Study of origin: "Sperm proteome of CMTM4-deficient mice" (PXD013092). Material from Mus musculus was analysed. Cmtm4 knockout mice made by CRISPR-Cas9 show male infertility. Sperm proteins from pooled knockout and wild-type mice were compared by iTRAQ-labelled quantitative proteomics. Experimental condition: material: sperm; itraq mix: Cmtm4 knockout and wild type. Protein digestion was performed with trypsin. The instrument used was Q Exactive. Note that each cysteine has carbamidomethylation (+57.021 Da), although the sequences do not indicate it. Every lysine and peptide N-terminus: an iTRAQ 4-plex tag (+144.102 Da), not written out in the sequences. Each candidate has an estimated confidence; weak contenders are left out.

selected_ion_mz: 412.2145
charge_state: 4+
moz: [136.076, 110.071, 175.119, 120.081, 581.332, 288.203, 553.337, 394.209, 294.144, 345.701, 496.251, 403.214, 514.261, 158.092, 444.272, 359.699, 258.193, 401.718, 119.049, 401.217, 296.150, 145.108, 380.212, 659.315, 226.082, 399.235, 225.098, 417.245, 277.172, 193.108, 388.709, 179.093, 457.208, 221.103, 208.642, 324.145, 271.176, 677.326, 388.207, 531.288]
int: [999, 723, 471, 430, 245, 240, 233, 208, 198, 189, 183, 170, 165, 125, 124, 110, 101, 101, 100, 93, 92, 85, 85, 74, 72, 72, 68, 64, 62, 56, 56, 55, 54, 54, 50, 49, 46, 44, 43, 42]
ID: IWHHSFYNELR [99%]
Modifications: only the fixed ones
Elemental formula: C75[13C]3H108N21[15N]O18
Error: +0.4 ppm
Cleavages seen: 9 of 10
Observed mass: 1644.829 Da
Peak labels:
| m/z | ion |
|---|---|
| 175.119 | y1 |
| 288.203 | y2 |
| 417.245 | y3 |
| 531.288 | y4 |
| 258.193 | b1 |
| 444.272 | b2 |
| 581.332 | b3 |
| 359.699 | b4²⁺ |
| 403.214 | b5²⁺ |
| 158.092 | y1-NH3 |
| 271.176 | y2-NH3 |
| 399.235 | y3-H2O |
| 514.261 | y4-NH3 |
| 677.326 | y5-NH3 |
| 394.209 | b5-H2O²⁺ |
| 553.337 | a3 |
| 225.098 | internal HS |
| 296.150 | internal WH-CO |
| 324.145 | internal WH |
| 110.071 | H immonium |
| 120.081 | F immonium |
| 136.076 | Y immonium |
| 145.108 | intact tag |